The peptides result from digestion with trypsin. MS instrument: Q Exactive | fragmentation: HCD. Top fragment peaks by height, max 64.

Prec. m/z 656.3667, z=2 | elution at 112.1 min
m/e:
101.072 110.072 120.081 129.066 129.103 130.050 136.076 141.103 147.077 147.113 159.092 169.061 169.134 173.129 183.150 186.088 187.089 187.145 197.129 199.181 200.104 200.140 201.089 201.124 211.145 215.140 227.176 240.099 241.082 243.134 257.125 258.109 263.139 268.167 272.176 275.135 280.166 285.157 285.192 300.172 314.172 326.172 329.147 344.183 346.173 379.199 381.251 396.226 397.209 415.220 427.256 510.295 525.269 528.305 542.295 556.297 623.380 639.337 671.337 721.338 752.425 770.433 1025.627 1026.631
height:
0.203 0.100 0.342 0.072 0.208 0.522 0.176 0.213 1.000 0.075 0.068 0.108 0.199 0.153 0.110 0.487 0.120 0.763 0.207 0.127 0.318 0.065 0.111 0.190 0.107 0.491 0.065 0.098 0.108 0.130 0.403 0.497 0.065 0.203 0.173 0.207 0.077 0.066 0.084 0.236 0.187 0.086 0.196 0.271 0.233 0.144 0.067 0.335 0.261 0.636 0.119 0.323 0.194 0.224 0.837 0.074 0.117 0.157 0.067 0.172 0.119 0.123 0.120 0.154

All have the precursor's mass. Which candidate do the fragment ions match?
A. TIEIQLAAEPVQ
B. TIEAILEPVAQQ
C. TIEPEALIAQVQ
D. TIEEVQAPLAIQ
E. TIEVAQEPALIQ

B, peptide TIEAILEPVAQQ. The matched b and y ions number 3 for A, 10 for B, 3 for C, 3 for D and 3 for E.

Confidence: confident
Fragment assignments:
147.077,y1
275.135,y2
346.173,y3
542.295,y5
671.337,y6
215.140,b2
344.183,b3
415.220,b4
528.305,b5
770.433,b7
129.066,y1-H2O
130.050,y1-NH3
257.125,y2-H2O
258.109,y2-NH3
329.147,y3-NH3
525.269,y5-NH3
197.129,b2-H2O
326.172,b3-H2O
397.209,b4-H2O
510.295,b5-H2O
623.380,b6-H2O
752.425,b7-H2O
187.145,a2
199.181,int. IL-CO
200.104,int. AQ
201.089,int. EA
227.176,int. IL
243.134,int. IE
268.167,int. PVA
314.172,int. IEA
396.226,int. PVAQ
427.256,int. IEAI
101.072,Imm-Q